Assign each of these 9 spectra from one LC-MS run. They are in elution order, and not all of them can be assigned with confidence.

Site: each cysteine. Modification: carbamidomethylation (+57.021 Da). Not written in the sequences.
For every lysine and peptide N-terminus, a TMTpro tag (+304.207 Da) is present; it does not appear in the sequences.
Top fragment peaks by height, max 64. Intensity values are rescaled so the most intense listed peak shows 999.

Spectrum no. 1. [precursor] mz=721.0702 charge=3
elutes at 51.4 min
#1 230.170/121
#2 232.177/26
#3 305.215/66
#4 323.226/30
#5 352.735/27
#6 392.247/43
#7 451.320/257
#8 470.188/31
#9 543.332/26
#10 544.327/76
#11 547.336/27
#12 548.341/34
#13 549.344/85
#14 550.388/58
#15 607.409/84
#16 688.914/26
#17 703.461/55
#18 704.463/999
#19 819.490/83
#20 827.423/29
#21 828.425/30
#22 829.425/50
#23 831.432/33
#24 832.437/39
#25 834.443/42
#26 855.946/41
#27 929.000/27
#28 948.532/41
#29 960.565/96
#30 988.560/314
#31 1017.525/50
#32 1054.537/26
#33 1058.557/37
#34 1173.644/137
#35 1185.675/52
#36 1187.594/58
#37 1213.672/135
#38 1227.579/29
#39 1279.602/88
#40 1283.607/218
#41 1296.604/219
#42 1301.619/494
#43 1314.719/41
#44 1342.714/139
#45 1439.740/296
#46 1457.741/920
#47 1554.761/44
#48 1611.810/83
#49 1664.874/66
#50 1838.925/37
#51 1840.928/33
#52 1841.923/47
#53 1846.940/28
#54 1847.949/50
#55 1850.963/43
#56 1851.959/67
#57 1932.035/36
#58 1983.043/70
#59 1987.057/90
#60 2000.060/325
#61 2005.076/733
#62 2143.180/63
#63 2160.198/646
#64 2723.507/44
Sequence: unassigned

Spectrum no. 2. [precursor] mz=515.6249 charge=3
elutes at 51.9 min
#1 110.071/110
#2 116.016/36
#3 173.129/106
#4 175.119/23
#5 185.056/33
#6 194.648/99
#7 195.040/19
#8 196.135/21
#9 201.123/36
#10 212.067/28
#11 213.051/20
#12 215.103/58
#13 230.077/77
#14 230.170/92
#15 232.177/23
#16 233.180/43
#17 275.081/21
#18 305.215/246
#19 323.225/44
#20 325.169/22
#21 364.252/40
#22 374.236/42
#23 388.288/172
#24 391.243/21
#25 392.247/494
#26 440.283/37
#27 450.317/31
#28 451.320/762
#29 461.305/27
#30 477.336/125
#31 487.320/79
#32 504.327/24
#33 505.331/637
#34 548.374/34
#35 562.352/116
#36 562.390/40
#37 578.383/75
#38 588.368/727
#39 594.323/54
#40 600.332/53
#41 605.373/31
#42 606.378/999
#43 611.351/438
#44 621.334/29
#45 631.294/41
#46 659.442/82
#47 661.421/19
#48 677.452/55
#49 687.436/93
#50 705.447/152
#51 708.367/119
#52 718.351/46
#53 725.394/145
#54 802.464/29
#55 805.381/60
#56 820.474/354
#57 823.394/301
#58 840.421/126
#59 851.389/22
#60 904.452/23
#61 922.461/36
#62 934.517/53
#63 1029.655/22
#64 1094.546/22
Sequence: none found

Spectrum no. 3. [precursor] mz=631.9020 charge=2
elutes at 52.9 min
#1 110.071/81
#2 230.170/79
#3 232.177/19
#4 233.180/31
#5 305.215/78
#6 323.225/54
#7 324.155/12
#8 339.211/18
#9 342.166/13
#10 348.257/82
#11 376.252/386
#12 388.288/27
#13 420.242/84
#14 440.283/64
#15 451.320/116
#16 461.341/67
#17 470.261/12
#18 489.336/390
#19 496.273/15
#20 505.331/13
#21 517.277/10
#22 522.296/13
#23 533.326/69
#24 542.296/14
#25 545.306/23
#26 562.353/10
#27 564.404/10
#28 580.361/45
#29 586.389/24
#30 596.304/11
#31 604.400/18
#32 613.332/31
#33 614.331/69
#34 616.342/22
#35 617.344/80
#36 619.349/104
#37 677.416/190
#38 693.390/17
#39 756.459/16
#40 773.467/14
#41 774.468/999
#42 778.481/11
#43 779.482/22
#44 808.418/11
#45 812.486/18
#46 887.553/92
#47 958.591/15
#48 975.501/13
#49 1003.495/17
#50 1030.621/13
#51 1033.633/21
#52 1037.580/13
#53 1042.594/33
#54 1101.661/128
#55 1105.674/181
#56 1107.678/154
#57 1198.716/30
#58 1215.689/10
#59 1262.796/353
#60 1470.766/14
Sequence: none found

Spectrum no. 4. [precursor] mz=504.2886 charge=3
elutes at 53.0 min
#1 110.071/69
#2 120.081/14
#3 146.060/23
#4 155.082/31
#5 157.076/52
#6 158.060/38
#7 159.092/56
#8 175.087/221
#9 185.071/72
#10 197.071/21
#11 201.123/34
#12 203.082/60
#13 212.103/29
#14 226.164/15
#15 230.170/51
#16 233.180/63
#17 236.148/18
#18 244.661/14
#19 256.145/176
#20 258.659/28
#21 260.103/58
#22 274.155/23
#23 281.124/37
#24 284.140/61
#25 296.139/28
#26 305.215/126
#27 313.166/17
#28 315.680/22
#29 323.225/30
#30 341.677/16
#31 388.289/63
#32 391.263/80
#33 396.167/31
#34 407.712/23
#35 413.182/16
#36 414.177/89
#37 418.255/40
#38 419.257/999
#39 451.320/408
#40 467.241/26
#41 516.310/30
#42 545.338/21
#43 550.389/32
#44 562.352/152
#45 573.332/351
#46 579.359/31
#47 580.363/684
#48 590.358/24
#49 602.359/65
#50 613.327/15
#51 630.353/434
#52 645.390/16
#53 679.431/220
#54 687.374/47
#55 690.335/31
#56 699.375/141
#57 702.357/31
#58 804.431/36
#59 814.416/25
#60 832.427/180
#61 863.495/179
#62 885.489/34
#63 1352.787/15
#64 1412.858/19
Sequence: unassigned

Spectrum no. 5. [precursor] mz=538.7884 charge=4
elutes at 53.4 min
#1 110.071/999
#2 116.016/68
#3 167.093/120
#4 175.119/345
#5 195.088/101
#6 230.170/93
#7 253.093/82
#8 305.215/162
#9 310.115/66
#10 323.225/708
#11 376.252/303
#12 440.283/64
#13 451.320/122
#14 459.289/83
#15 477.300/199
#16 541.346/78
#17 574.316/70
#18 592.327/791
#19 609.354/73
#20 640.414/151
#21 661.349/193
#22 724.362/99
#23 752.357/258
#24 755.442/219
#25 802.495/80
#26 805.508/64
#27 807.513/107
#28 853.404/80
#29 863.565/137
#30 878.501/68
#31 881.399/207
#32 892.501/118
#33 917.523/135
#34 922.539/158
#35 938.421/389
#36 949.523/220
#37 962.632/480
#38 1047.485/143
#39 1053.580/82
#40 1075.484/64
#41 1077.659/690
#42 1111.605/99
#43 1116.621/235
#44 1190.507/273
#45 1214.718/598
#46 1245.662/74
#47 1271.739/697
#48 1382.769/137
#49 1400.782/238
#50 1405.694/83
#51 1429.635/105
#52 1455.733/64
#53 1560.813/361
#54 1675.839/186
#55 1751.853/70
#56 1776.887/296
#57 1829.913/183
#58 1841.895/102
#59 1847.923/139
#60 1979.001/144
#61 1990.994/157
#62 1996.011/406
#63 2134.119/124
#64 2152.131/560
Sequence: no reliable match

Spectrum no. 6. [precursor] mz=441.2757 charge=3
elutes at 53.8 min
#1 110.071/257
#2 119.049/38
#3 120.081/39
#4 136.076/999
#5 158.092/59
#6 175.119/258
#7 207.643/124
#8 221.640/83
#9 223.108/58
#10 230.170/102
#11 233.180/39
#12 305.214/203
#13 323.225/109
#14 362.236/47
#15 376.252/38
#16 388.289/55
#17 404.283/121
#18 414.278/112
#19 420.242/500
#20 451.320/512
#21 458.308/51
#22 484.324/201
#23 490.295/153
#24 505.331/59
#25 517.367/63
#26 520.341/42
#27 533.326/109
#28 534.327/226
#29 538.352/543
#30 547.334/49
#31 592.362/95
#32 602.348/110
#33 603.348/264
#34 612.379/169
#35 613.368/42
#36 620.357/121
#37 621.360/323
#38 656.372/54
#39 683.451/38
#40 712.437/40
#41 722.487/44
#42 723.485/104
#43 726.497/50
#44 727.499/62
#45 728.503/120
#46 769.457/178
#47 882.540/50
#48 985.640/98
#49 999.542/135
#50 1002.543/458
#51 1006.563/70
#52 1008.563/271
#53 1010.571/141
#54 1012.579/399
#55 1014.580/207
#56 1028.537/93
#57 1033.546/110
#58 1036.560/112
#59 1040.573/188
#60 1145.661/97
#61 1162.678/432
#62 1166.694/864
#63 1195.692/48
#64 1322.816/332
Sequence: no confident match

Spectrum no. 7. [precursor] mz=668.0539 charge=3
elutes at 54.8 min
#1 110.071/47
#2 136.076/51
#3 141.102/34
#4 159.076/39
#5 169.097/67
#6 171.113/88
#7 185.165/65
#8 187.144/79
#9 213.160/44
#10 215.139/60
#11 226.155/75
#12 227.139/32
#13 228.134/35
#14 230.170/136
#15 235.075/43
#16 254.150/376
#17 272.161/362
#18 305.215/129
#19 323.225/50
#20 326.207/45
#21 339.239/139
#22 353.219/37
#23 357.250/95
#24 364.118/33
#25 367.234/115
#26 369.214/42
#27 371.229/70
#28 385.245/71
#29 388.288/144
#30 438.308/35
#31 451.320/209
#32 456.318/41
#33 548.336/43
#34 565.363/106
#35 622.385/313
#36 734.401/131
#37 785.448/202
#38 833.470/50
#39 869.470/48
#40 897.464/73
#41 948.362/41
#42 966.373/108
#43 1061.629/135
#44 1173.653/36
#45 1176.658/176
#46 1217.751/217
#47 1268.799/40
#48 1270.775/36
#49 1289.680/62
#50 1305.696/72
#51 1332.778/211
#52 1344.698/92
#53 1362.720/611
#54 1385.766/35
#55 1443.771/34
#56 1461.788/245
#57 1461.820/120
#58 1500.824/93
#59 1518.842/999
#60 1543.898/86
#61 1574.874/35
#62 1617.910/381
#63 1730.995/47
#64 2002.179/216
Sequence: no reliable match

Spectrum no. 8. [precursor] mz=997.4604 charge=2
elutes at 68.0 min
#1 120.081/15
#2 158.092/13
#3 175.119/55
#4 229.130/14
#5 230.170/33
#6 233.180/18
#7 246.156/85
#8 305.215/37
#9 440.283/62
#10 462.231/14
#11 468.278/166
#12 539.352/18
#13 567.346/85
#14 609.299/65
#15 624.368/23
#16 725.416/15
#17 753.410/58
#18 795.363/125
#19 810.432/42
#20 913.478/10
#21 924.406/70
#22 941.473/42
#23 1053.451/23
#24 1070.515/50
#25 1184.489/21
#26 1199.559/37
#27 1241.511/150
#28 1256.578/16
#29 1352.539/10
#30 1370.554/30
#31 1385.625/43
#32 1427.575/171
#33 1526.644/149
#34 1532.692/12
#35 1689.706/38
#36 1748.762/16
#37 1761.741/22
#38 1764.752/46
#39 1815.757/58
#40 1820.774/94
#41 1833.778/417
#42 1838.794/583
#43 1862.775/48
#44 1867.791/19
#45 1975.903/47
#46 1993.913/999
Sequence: unassigned

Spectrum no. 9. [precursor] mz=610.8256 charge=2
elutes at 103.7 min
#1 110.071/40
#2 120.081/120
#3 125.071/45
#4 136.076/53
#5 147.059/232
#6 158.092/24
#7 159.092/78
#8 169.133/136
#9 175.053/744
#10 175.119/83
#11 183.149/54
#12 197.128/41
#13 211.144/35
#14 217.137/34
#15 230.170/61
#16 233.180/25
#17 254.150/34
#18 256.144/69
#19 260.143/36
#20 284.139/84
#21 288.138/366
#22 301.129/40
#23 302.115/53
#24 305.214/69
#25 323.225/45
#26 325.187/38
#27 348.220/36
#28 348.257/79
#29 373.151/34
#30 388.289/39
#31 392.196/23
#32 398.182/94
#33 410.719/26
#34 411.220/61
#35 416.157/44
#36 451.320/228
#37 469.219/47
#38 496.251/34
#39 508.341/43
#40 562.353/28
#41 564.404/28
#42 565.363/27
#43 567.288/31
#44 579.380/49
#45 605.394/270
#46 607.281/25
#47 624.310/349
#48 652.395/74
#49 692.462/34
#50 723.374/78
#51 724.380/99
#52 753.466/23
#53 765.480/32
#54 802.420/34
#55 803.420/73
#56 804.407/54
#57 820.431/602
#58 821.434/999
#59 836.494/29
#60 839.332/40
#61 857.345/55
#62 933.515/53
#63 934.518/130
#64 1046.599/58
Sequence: not identified

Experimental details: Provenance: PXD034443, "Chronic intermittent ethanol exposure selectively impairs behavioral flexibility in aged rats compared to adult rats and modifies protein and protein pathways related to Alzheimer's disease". Material from Rattus norvegicus was analysed. Sample details: material: hippocampus; time: young adult (8 weeks old at start); tmt mix: ethanol gavage and water gavage rats; fraction: 4. The protein sample was treated with trypsin for digestion. Instrument = Q Exactive HF.